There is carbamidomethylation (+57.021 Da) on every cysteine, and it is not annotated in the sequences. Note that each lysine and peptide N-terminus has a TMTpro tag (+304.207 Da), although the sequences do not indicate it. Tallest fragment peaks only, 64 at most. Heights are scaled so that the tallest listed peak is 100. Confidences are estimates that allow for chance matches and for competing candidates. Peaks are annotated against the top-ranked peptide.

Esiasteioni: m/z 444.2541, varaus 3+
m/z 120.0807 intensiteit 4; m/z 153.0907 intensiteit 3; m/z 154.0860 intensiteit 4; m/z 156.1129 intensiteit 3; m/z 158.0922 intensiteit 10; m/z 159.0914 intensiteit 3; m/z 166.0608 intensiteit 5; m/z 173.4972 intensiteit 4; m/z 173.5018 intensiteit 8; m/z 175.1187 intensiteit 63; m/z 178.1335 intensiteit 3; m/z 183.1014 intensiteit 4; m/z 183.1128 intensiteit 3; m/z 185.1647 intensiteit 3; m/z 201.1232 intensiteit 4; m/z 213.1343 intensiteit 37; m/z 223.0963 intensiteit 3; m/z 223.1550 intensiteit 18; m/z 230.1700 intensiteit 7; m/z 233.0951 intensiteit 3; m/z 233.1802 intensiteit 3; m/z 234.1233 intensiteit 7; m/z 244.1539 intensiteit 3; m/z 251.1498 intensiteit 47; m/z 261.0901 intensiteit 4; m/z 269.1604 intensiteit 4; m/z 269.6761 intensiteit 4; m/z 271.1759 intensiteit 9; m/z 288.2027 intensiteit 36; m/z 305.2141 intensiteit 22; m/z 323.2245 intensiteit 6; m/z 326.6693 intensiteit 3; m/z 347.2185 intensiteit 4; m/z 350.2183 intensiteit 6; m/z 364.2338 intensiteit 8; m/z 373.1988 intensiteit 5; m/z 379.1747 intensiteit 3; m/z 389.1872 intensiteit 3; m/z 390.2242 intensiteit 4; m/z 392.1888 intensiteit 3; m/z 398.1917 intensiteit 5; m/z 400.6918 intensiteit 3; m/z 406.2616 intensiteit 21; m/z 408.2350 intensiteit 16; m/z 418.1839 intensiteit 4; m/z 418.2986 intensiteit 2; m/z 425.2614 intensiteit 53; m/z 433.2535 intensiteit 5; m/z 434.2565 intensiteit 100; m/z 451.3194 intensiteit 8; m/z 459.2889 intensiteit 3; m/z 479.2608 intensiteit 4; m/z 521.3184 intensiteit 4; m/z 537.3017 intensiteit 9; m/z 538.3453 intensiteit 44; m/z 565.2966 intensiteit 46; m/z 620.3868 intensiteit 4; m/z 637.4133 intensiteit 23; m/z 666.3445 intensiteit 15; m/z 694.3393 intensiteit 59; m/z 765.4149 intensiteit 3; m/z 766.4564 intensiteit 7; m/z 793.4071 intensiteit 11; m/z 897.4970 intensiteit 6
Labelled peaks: y(1) 175.1187; y(2) 288.2027; y(3) 425.2614; y(3)^2 213.1343; y(4) 538.3453; y(4)^2 269.6761; y(5) 637.4133; y(6) 766.4564; y(7) 897.4970; b(1) 434.2565; b(2) 565.2966; b(3) 694.3393; b(4) 793.4071; y(1)-NH3 158.0922; y(2)-NH3 271.1759; y(3)-NH3 408.2350; y(4)-NH3 521.3184; y(5)-NH3 620.3868; a(1) 406.2616; a(2) 537.3017; a(3) 666.3445; a(4) 765.4149; int LH-CO 223.1550; int ME-CO 233.0951; int LH 251.1498; int ME 261.0901; int VLH 350.2183; int LHL 364.2338; int EVLH 479.2608; tag ion 305.2141
First choice: EMEVLHLR
Probability: 0.99
Mods: only the fixed ones
Calculated mass: 1329.7399 Da
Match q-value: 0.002
Measured neutral mass: 1329.740 Da
Residues whose order the peaks leave open: none

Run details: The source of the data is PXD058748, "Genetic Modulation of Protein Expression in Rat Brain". Source species: Rattus norvegicus. Peptides were generated by digestion with trypsin. The mass spectrometer used was Orbitrap Fusion, with HCD as the fragmentation method.